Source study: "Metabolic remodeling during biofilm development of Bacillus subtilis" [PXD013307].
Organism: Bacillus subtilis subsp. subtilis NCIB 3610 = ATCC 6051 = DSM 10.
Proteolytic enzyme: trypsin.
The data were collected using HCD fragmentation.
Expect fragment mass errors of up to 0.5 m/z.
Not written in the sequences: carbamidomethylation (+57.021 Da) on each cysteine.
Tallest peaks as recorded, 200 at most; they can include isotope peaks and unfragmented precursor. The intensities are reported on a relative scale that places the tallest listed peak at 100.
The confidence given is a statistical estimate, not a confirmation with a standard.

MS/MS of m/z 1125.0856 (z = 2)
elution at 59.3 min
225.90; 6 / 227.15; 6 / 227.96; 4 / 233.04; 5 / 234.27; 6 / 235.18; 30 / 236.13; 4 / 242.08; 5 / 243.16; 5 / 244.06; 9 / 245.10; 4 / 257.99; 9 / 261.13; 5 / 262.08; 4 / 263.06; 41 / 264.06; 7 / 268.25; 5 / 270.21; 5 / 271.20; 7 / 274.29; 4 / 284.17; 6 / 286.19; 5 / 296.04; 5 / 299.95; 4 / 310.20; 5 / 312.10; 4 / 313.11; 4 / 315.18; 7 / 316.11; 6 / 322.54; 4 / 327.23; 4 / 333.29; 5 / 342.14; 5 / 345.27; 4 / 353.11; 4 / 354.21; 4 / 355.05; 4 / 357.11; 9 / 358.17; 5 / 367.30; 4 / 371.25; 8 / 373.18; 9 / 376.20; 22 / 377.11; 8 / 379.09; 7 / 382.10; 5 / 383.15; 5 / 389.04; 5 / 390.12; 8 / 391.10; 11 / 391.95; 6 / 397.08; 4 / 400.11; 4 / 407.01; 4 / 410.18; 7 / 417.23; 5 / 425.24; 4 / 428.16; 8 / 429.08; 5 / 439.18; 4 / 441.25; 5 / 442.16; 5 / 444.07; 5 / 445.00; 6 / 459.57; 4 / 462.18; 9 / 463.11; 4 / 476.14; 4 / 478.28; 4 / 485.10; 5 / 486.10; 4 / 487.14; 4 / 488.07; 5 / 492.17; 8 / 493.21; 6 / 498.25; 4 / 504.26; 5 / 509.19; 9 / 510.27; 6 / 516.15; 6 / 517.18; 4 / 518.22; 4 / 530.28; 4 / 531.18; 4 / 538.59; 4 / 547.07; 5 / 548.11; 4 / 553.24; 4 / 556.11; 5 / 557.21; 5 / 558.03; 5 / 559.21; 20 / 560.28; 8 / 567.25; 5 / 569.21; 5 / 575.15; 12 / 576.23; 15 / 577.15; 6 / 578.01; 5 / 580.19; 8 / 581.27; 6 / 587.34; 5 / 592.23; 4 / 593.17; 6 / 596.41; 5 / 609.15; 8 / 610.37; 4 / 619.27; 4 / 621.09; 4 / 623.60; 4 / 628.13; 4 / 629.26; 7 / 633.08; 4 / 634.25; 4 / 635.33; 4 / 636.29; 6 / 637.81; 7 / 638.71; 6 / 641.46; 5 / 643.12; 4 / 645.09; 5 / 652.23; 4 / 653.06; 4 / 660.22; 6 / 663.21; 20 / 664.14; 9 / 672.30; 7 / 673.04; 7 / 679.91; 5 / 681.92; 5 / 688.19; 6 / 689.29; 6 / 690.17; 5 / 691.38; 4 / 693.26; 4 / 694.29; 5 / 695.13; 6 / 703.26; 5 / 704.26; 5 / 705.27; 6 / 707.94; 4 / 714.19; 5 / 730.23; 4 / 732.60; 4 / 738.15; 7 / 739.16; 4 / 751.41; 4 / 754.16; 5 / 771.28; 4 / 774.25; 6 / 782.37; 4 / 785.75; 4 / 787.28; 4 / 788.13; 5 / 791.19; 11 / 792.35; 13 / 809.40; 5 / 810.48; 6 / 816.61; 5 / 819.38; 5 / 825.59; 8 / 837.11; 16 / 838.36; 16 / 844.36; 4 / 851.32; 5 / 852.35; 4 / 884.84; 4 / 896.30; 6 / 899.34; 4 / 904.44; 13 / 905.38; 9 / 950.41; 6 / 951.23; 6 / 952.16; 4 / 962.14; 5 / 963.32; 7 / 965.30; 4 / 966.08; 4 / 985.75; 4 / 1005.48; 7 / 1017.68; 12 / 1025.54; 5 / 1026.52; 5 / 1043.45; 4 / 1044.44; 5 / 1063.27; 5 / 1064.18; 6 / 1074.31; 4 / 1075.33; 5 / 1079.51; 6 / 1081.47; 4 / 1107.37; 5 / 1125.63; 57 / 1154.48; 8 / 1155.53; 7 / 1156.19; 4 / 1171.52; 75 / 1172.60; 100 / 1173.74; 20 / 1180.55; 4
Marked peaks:
390.12: y3 +NEK
576.23: y4 +W
663.21: y5 +S
791.19: y6 +Q
904.44: y7 +L
1017.68: y8 +L
1171.52: y10 +PG
263.06: b2 +YV
376.20: b3 +I
580.19: b5 +FG
837.11: b8 +GEA
950.41: b9 +L
257.99: y2-18
373.18: y3-17
559.21: y4-17
619.27: b6-18
819.38: b8-18
235.18: a2
609.15: a6
560.28: y4-17+i
577.15: y4+i
664.14: y5+i
905.38: y7+i
Peptide: YVIFGGEALQPGLLQSWNEK
Estimated confidence: almost certain, 99%
Not ruled out: none in contention
Calculated mass: 2248.1528 Da | Precursor mass error: +1.7 ppm | Bonds covered: 12 of 19 | Protein: Plipastatin synthase subunit B (ppsB, P39846) | Protein's organism: Bacillus subtilis